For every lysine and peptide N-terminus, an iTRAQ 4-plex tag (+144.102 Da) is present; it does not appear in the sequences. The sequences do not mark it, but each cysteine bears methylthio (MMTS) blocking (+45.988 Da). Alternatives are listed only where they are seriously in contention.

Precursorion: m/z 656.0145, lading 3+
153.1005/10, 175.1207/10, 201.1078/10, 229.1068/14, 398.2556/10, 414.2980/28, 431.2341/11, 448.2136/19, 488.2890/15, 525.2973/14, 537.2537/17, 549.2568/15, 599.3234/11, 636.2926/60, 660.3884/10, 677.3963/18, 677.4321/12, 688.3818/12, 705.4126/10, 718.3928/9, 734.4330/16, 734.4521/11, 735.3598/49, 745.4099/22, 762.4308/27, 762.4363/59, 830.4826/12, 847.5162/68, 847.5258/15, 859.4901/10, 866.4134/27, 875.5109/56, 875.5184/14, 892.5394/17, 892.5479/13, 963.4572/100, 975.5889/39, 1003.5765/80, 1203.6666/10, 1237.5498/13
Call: IRQYGLQPMVSTGSER (confident, 99%)
PTMs: only the fixed ones
Precursor error: -0.4 ppm
Explained intensity: 56%
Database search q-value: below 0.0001
Protein match: 3-deoxy-7-phosphoheptulonate synthase (aroF, A0A2W1K5J3)
Species: Acidithiobacillus ferrooxidans
Precursor neutral mass: 1965.022 Da
Stretches of unproven order: I1-R2, Q3-Y4, P8-M9, G13-E15
Fragment ions: 175.1207 -> y1, 414.2980 -> b2, 448.2136 -> y4, 537.2537 -> y10-H2O++, 549.2568 -> y5, 636.2926 -> y6, 688.3818 -> b4-NH3, 705.4126 -> b4, 735.3598 -> y7, 745.4099 -> b5-NH3, 762.4363 -> b5, 847.5258 -> a6, 875.5184 -> b6, 963.4572 -> y9, 975.5889 -> a7, 1003.5765 -> b7

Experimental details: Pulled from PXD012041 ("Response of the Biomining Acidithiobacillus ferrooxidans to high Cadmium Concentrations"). The sample derives from Acidithiobacillus ferrooxidans ATCC 53993. Sample conditions: strain: ATCC 53993; material: cells; itraq mix: control (114), adapted to 100 mM CdSO4 (115), 60 min shock in 75 mM CdSO4 (116). Protease used: trypsin. Note that the instrument was TripleTOF 5600.